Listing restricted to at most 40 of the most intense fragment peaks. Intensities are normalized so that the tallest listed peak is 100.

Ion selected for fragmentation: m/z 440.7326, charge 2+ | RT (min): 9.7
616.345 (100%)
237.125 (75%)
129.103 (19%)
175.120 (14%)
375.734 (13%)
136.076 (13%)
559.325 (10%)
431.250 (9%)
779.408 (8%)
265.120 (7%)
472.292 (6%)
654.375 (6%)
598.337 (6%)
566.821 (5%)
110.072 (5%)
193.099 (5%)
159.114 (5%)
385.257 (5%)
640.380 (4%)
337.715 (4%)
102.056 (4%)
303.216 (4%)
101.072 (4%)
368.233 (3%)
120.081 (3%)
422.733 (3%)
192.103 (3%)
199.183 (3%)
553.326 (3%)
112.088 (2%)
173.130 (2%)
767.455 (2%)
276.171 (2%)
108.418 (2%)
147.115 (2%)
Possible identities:
- TYGSSPIR [99%]
Theoretical neutral mass: 879.4450 Da | Precursor mass error: +6.4 ppm | Bond coverage: 6 of 7 | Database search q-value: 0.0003 | Protein's organism: Acididesulfobacillus acetoxydans | Measured neutral mass: 879.451 Da
What each peak is:
y6: 616.345
a2: 237.125
y1: 175.120
imm(Y): 136.076
y5: 559.325
y7: 779.408
b2: 265.120
y4: 472.292
y6-H2O: 598.337
y3: 385.257
y3-NH3: 368.233
imm(R-NH3): 112.088

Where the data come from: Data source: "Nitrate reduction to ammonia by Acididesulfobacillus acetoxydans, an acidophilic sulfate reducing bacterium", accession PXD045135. In terms of species, the sample is from Acididesulfobacillus acetoxydans. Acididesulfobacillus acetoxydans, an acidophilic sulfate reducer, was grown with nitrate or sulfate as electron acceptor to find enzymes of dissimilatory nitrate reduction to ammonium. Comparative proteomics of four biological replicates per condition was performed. Experimental condition: strain: DSM 29876; material: cells; medium: anoxic basal medium with glycerol and yeast extract; time: mid-exponential phase; treatment: sulfate as electron acceptor (20 mM sulfate). Proteins were digested with trypsin. Fragment spectra were generated by HCD and measured on Orbitrap Exploris 480.